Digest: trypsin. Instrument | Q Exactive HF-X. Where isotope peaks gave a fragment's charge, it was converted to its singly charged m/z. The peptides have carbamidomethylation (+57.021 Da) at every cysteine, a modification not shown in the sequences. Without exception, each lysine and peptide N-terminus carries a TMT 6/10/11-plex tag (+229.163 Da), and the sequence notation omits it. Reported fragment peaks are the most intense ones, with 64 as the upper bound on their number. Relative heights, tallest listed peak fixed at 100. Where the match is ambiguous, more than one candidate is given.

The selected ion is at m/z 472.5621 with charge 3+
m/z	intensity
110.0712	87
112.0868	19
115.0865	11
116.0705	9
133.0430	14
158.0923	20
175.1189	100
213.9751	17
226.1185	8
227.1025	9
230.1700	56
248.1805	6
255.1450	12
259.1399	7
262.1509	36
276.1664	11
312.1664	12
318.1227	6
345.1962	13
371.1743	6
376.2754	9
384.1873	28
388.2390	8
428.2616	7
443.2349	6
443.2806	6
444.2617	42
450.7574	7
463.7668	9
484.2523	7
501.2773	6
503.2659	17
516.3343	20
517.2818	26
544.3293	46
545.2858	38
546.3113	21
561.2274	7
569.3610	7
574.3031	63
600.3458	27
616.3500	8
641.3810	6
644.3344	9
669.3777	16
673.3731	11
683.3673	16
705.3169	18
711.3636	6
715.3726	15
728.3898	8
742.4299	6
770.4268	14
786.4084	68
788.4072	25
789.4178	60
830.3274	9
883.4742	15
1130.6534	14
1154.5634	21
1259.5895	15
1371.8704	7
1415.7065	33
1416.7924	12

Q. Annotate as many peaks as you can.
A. 175.12 is y(1) +R, 545.29 is y(4) +PLC, 705.32 is y(5) +C, 503.27 is b(3) +ESG, 574.30 is b(4) +A, 711.36 is b(5) +H, 158.09 is y(1)-NH3, 318.12 is y(2)-NH3, 546.31 is a(4), 683.37 is a(5), 371.17 is int(CPL), 110.07 is imm. H, 112.09 is imm. R-NH3, 133.04 is imm. C(cam), 230.17 is cleaved tag

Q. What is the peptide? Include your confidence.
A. ESGAHCPLCR
Reliability: confident

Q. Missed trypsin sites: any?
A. None were missed.

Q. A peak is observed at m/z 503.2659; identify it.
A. That peak, m/z 503.2659, is b(3): the first 3 residues (ESG), charge 1+.

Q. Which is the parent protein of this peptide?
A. E3 ubiquitin-protein ligase RNF138 (RNF138, Q8WVD3), residues 49 to 58.

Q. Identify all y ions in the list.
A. y1, y4 and y5.